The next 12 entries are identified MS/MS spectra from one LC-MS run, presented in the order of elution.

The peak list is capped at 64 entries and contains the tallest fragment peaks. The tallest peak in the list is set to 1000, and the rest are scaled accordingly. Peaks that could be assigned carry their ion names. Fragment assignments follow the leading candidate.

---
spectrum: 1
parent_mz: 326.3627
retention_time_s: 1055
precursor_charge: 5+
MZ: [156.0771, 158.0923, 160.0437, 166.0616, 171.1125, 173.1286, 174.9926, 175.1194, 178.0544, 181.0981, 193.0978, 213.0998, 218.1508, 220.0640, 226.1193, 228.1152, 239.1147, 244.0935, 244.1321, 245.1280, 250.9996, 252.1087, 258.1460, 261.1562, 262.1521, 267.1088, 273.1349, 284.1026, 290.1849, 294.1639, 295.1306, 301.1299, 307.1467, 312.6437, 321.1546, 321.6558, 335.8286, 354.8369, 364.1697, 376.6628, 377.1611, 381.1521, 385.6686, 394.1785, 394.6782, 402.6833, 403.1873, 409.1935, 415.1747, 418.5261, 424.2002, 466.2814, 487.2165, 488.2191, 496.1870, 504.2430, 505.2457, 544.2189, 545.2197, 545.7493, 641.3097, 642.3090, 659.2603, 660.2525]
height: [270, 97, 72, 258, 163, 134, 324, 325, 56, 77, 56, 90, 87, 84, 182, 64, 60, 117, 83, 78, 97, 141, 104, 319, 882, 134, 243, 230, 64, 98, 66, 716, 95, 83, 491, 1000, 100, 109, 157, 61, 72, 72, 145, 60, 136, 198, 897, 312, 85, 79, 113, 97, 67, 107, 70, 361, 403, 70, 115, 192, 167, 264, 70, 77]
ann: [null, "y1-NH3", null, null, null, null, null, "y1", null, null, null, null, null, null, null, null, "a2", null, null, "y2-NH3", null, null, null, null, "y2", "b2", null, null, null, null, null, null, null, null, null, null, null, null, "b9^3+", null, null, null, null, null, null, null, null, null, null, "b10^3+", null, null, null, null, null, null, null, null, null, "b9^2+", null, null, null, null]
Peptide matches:
  HEEKKDEHGYISR, 90%
Modified residues: none
Bonds covered: 5 of 12
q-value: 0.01
Measured neutral mass: 1626.777 Da

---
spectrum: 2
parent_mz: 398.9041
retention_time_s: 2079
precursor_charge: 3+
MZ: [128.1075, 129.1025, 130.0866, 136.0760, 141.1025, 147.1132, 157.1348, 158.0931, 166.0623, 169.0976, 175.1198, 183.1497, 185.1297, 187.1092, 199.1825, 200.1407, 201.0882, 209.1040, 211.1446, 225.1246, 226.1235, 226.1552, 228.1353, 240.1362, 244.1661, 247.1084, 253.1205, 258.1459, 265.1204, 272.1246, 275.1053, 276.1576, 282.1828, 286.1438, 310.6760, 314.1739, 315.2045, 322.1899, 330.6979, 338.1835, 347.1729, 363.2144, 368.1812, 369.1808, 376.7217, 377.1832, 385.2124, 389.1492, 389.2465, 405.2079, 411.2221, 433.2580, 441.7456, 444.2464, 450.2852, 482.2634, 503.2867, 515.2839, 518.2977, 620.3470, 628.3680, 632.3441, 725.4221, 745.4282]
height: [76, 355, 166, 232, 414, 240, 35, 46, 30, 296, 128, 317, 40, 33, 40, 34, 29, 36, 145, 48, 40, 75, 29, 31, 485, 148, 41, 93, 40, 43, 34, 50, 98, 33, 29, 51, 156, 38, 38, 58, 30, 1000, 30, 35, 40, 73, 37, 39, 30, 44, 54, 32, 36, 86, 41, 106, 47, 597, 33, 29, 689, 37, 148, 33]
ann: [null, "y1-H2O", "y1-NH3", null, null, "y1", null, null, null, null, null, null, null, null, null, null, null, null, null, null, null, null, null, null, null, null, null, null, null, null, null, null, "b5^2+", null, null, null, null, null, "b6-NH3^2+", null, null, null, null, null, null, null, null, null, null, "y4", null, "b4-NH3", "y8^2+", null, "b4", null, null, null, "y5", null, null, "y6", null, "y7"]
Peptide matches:
  KLAHLNLSGNK, 90%
Modified residues: none
Bonds covered: 6 of 10
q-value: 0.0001
Measured neutral mass: 1193.690 Da
Likely interfering peptide: APLAEAPK, charge 2, m/z 398.73; its peaks: 169.0976 b2; 244.1661 y2; 315.2045 y3; 444.2464 y4; 482.2634 b5; 515.2839 y5; 628.3680 y6; 725.4221 y7

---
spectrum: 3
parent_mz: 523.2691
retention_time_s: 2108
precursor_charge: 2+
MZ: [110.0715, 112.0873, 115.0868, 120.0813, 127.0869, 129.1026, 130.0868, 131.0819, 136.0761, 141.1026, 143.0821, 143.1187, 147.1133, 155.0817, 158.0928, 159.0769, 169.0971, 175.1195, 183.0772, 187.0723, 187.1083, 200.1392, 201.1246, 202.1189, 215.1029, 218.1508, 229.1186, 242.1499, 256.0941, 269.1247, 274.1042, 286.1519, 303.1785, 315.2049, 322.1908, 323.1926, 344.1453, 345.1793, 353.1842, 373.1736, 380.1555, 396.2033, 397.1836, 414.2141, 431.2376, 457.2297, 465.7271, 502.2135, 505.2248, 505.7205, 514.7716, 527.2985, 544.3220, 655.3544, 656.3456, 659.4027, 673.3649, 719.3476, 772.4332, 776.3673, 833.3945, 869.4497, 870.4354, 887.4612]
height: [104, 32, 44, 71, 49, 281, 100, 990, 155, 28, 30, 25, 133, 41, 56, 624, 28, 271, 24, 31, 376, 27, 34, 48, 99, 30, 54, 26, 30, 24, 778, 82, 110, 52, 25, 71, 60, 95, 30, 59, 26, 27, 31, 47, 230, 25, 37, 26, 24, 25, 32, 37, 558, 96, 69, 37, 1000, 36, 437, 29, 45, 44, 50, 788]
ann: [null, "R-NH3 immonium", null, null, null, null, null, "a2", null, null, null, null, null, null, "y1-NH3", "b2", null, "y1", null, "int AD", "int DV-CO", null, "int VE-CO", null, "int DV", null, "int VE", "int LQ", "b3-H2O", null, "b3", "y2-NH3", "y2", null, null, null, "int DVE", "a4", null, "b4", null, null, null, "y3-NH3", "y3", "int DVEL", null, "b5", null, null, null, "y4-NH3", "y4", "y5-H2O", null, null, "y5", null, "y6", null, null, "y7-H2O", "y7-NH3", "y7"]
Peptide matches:
  SADVELQQR, 99%
Modified residues: none
Bonds covered: 7 of 8
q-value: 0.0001
From protein: AP-2 complex subunit alpha (101739513, A0A8R1WR37)
Residues: 571-579
Protein's organism: Bombyx mori
Measured neutral mass: 1044.524 Da

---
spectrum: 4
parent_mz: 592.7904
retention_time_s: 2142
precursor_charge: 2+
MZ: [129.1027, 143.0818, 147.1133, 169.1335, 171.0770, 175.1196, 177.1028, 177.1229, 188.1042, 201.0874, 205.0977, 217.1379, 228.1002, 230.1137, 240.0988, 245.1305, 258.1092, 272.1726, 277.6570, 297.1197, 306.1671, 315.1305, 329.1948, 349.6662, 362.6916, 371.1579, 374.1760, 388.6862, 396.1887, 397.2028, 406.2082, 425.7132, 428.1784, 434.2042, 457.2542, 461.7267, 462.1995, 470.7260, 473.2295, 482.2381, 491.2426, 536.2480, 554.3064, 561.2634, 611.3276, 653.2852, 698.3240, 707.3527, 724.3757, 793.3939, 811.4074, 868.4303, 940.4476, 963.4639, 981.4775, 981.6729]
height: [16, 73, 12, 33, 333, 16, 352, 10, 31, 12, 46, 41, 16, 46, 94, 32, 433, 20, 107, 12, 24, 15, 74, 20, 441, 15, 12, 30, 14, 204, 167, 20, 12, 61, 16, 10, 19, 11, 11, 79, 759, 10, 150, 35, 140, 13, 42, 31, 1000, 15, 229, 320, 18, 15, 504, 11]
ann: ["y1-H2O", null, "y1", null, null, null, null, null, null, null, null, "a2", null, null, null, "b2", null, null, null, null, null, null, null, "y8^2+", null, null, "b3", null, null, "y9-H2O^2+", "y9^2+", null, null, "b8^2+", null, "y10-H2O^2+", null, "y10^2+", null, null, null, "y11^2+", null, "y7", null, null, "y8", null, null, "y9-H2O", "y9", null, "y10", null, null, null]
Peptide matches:
  LMELHGEGGGGK, 90%
Modified residues: none
Bonds covered: 7 of 11
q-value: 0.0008
From protein: Small ribosomal subunit protein eS1 (Q64FN2)
Residues: 231-242
Protein's organism: Bombyx mori
Measured neutral mass: 1183.566 Da

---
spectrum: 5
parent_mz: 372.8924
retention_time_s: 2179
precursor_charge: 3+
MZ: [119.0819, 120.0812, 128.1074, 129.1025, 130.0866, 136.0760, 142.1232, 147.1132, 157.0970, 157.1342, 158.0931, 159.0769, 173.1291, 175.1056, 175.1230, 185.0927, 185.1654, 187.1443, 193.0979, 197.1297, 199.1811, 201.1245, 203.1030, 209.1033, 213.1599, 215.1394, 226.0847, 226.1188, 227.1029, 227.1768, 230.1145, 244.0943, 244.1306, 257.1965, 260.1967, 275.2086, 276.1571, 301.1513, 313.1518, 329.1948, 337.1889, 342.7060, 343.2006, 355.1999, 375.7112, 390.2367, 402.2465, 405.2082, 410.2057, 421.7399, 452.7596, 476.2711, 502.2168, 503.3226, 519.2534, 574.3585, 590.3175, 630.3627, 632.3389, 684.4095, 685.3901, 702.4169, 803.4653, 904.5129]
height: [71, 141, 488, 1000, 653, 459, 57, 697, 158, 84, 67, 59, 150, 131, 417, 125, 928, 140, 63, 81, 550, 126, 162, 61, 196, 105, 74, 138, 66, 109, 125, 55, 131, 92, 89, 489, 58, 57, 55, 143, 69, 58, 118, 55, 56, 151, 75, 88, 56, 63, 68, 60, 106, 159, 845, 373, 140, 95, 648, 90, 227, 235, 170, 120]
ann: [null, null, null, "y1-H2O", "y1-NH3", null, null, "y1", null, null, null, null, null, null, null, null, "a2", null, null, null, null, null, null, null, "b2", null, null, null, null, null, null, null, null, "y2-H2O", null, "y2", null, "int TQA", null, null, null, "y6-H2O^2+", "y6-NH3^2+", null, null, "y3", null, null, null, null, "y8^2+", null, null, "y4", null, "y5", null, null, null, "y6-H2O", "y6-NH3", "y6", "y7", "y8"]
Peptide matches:
  VITTQALDKK, 99%
Modified residues: none
Bonds covered: 8 of 9
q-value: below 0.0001
Measured neutral mass: 1115.655 Da

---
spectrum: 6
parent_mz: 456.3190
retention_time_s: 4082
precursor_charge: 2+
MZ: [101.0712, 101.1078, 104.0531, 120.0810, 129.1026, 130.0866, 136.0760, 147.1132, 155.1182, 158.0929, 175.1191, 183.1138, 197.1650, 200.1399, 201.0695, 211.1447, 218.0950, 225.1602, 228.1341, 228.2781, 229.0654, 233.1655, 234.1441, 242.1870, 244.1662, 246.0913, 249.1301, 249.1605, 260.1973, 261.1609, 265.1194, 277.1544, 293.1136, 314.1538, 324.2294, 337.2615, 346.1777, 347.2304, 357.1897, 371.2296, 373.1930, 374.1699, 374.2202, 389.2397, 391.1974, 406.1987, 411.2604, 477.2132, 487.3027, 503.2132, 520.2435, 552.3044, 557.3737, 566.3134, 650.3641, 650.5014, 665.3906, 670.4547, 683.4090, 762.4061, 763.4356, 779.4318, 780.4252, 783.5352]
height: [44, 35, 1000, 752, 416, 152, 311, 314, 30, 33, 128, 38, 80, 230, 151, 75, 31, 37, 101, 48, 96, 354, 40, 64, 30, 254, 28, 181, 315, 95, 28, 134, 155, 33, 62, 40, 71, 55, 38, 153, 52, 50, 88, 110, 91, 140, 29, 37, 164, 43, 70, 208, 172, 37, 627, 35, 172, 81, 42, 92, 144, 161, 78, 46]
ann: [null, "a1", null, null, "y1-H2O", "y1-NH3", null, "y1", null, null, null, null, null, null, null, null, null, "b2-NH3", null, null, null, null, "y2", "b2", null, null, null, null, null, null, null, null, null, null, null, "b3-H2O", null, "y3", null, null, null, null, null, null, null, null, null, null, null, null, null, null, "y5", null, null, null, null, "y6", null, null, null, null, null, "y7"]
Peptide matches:
  KLIPLLSK, 90%
Modified residues: none
Bonds covered: 6 of 7
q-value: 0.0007
From protein: 6-phosphogluconate dehydrogenase, decarboxylating (733113, Q1HPX8)
Residues: 89-96
Protein's organism: Bombyx mori
Measured neutral mass: 910.623 Da
Likely interfering peptide: MNLYELK, charge 2, m/z 455.74; its peaks: 246.0913 b2; 260.1973 y2; 389.2397 y3; 552.3044 y4; 665.3906 y5; 779.4318 y6

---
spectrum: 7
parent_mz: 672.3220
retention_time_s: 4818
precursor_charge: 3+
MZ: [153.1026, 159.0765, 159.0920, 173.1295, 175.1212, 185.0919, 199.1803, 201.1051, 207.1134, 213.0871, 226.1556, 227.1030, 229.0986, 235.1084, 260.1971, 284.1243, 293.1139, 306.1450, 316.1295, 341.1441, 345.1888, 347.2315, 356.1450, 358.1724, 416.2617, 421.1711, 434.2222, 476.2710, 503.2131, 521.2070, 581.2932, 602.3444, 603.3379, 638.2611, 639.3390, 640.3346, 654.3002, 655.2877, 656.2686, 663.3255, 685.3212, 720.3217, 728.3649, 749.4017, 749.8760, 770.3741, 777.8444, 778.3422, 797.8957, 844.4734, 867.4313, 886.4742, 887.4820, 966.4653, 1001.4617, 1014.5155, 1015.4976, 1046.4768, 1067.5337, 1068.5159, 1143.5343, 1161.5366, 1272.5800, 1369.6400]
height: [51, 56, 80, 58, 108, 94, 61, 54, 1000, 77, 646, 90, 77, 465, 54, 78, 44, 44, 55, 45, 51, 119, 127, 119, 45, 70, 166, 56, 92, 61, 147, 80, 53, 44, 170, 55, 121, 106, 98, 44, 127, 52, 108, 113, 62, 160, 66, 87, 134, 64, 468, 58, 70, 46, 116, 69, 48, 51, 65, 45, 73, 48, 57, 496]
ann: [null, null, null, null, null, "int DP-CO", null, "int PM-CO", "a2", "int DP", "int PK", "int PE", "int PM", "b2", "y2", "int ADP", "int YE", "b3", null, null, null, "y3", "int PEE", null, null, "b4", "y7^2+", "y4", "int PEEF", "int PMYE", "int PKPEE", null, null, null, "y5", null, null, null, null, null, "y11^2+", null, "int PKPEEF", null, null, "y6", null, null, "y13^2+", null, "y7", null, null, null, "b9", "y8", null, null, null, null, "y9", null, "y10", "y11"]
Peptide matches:
  YAADPKPEEFPMYESLK, 99%
Modified residues: none
Bonds covered: 13 of 16
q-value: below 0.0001
From protein: Phosphoglycerate mutase (PGLYM, Q3S2I9)
Residues: 143-159
Protein's organism: Bombyx mori
Measured neutral mass: 2013.944 Da

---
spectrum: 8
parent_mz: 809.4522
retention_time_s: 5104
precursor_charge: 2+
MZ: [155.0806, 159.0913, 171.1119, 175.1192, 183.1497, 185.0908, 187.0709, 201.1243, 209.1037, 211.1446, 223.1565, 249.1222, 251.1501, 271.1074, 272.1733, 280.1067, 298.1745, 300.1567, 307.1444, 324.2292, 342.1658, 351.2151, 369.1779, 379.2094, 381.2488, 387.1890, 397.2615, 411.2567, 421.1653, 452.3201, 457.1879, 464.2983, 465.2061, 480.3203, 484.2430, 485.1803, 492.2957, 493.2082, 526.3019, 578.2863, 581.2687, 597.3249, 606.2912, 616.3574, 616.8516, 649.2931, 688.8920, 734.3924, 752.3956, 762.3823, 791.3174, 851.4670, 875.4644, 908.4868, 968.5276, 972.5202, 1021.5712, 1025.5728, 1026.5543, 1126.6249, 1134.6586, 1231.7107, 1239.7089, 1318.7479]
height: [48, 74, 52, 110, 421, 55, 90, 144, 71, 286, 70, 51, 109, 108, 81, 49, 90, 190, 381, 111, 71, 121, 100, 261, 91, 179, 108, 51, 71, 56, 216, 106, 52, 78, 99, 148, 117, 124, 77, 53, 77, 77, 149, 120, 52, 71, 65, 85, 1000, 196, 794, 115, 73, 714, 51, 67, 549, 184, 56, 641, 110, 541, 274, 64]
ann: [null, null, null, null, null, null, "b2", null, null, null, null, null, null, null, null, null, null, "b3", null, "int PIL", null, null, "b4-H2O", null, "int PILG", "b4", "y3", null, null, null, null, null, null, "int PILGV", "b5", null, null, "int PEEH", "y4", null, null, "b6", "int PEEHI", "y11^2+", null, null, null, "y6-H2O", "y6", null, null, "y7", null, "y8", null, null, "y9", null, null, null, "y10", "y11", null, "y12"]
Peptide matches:
  ADLSPILGVPEEHIK, 90%
Modified residues: none
Bonds covered: 10 of 14
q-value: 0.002
From protein: NADH dehydrogenase [ubiquinone] iron-sulfur protein 4, mitochondrial (A0A8R1WEU8)
Residues: 106-120
Protein's organism: Bombyx mori
Measured neutral mass: 1616.890 Da
Likely interfering peptide: GLAHITGGGLLENIPR, charge 2, m/z 809.46; its peaks: 171.1119 b2; 175.1192 y1; 272.1733 y2; 379.2094 b4; 492.2957 b5; 1025.5728 y10; 1126.6249 y11; 1239.7089 y12

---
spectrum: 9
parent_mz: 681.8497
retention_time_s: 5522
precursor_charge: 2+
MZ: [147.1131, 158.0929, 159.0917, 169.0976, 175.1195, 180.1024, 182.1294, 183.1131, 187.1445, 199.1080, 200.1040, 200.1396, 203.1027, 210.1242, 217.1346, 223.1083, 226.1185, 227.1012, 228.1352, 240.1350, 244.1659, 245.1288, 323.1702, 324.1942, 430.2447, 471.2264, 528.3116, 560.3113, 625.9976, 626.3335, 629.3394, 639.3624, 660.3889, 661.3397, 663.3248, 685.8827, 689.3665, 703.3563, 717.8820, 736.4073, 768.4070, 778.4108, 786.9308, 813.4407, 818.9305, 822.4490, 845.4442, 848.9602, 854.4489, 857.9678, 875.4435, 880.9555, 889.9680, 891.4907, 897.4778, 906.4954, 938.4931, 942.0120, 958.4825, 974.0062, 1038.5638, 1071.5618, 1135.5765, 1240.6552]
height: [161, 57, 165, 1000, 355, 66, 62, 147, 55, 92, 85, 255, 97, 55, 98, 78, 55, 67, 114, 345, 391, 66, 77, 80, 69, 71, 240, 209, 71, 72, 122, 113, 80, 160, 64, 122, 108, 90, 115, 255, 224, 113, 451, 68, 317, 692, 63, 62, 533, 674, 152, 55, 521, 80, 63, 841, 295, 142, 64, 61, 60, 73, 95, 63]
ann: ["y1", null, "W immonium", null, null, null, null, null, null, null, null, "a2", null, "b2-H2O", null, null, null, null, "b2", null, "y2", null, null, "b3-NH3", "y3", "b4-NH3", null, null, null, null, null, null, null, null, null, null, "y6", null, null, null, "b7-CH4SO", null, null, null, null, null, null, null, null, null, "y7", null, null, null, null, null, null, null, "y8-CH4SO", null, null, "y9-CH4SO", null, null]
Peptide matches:
  QVLM[Oxidation]WSATWPK, 90%
Modified residues: oxidation on M4
Bonds covered: 6 of 10
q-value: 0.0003
Measured neutral mass: 1361.685 Da

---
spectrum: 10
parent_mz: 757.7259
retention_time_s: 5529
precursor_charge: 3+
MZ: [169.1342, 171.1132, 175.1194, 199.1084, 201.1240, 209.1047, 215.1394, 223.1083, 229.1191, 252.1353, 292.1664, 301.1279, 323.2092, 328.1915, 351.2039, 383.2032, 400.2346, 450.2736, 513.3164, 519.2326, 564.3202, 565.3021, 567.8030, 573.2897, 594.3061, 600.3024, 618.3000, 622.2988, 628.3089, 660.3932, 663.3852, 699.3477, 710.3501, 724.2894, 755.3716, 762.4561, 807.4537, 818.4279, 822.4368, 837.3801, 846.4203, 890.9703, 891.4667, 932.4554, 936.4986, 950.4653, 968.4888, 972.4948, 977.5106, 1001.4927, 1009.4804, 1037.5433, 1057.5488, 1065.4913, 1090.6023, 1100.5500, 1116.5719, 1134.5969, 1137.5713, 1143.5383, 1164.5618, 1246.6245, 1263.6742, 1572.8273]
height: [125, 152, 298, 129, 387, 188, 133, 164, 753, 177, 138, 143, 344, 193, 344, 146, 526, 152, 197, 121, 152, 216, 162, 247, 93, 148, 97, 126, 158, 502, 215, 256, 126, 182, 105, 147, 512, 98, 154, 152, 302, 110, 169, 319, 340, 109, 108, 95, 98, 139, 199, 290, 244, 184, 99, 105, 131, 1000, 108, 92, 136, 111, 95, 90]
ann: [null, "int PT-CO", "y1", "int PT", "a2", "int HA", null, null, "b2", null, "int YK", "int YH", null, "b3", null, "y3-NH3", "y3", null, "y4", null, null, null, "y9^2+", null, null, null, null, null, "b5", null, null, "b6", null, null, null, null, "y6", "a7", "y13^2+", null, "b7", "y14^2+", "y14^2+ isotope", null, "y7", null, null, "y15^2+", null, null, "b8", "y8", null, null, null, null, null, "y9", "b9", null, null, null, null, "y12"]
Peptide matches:
  VEVYHAFYKPTEFFIPQR, 99%
Modified residues: none
Bonds covered: 14 of 17
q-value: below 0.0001
Measured neutral mass: 2270.156 Da

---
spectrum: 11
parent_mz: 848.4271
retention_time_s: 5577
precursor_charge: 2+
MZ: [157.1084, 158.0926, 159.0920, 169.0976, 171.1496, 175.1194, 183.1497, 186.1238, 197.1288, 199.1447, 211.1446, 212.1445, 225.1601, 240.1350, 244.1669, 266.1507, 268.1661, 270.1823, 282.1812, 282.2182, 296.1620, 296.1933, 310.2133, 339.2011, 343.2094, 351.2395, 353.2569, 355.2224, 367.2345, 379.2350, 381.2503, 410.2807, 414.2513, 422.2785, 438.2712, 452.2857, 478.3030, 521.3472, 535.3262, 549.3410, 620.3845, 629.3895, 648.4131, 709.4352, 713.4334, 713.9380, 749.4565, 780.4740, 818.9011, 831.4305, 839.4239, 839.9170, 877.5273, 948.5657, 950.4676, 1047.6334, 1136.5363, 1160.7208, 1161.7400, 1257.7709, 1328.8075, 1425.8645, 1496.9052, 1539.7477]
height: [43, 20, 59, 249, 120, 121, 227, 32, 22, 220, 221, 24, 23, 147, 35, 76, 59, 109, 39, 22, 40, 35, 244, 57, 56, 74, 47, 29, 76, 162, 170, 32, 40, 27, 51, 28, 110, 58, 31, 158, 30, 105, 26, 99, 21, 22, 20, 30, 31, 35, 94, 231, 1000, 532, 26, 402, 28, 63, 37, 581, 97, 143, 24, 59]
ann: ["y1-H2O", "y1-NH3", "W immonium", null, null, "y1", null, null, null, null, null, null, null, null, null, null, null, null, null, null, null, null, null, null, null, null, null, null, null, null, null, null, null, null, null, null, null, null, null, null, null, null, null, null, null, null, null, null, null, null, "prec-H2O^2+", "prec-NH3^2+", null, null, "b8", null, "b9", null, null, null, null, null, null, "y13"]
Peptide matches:
  RPMSAYMLWLNSAR, 90%
Modified residues: none
Bonds covered: 4 of 13
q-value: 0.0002
From protein: Mobility group protein 1B (100101161, Q1HQ86)
Residues: 7-20
Protein's organism: Bombyx mori
Measured neutral mass: 1694.840 Da

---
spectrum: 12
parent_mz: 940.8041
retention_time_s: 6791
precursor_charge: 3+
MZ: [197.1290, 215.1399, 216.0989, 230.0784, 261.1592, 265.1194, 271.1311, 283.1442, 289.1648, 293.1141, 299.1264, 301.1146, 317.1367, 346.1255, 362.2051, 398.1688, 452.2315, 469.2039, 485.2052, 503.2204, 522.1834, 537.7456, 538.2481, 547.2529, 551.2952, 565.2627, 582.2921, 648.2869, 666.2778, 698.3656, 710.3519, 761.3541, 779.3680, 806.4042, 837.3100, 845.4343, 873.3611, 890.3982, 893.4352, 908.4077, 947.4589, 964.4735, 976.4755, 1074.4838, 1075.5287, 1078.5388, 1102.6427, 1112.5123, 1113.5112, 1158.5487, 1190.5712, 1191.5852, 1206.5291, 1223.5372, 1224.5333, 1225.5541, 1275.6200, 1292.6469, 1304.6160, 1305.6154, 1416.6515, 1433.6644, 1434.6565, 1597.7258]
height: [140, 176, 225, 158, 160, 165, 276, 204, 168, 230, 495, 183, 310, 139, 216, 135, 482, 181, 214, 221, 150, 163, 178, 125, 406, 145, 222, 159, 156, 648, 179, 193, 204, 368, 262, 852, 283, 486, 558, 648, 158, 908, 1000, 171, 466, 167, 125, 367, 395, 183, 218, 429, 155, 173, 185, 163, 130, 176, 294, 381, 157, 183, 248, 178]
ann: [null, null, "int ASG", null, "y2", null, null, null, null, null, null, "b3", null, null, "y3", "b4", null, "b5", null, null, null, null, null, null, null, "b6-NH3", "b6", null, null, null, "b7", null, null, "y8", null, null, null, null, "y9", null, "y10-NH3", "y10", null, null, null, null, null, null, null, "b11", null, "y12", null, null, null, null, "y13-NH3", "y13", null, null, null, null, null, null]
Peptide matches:
  ADNPALQFETAWALTNIASGTSAQTNK, 99%
Modified residues: none
Bonds covered: 13 of 26
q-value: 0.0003
From protein: Importin subunit alpha (732872, Q1HQC3)
Residues: 123-149
Protein's organism: Bombyx mori
Measured neutral mass: 2819.390 Da

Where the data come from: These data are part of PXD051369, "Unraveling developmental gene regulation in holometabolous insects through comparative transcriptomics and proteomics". The sample derives from Bombyx mori. Recorded for this sample: material: whole animal; time: pupa, day 3 post-pupation; stage: pupa. Digestion of the proteins employed trypsin. Acquisition details: instrument Orbitrap Exploris 480, fragmentation HCD.